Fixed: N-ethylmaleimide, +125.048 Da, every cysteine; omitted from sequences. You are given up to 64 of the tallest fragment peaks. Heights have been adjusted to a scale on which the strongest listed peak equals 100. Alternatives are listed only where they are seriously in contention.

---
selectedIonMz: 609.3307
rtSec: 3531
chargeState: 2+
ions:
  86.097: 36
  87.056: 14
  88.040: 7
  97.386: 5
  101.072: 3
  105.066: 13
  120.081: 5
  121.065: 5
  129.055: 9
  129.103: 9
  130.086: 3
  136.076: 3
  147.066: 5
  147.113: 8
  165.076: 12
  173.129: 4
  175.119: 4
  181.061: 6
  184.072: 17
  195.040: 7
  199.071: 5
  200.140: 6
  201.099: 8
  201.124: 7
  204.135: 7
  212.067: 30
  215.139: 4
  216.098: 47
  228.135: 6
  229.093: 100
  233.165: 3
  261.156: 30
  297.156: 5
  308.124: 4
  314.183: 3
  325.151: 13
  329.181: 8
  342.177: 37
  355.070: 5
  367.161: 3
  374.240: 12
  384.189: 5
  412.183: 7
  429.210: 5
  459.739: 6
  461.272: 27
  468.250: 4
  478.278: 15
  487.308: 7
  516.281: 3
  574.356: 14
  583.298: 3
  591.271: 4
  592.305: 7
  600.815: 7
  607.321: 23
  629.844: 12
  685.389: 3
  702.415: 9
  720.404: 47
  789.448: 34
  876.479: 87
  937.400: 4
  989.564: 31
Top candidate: NNLSSQISIGGK
Reliability: 99%
Modified residues: none
Calculated monoisotopic mass: 1216.6412 Da
Precursor error: +4.7 ppm
Explained intensity: 70%
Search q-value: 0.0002
Taxon: Drosophila melanogaster
Observed mass: 1216.647 Da
Residues the ladder does not order: none
Explained peaks: imm. L/I 86.097; a1 87.056; imm. Q 101.072; y1-H2O 129.103; y1-NH3 130.086; y1 147.113; internal-LS-CO 173.129; internal-NL-CO 200.140; a2 201.099; internal-LS 201.124; y2 204.135; b2-NH3 212.067; internal-SQ 216.098; internal-NL 228.135; b2 229.093; y3 261.156; a3 314.183; b3-NH3 325.151; internal-SQI 329.181; b3 342.177; y4 374.240; b4-NH3 412.183; b4 429.210; y5 461.272; y6 574.356; prec-NH3++ 600.815; y7-NH3 685.389; y7 702.415; y8 789.448; y9 876.479; y10 989.564

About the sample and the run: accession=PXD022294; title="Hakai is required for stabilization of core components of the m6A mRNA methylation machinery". Biological source: Drosophila melanogaster. Sample conditions: strain: S2R+; material: cells; silac mix: Hakai knockdown (heavy) vs lacZ control knockdown (light), forward. The enzyme used for digestion was trypsin. Recorded with HCD fragmentation (instrument: Q Exactive Plus).